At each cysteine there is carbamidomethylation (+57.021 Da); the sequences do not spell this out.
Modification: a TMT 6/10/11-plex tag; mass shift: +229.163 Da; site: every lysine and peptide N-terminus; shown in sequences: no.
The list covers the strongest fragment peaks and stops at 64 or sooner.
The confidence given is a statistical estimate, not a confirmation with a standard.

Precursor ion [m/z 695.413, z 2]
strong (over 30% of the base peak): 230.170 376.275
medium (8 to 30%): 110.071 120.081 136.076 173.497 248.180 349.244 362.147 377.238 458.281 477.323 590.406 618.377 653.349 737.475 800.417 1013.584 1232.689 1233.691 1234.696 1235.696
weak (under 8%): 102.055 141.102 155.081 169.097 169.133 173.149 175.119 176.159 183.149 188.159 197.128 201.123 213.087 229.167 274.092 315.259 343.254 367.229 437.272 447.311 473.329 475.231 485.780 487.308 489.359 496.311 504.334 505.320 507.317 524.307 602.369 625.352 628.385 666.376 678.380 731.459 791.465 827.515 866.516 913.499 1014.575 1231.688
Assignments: {"y1": 376.28, "y2": 477.32, "y3": 590.41, "y4": 737.48, "y5": 866.52, "y6": 1013.58, "b1": 377.24, "b2": 524.31, "b3": 653.35, "b4": 800.42, "b5": 913.50, "a1": 349.24, "a2": 496.31, "a3": 625.35, "imm(E)": 102.06, "imm(F)": 120.08, "cleaved tag": 230.17}
Peptide: FFEFLTK - 0.99
Modifications: only the fixed ones
Chemical formula: C64[13C]8H106N10[15N]2O15
Calculated monoisotopic mass: 1388.8110 Da
Explained intensity: 50%
Bonds covered: 6 of 6
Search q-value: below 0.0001
Protein: D-dopachrome decarboxylase (DDT, A0A8W4FG18)
Position in protein: 81-87

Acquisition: The sample analysed here came from Sus scrofa domesticus. Recorded for this sample: strain: Large White; material: myocardial tissue. The enzyme used for digestion was trypsin. The instrument was Orbitrap Fusion, and the fragmentation method was HCD.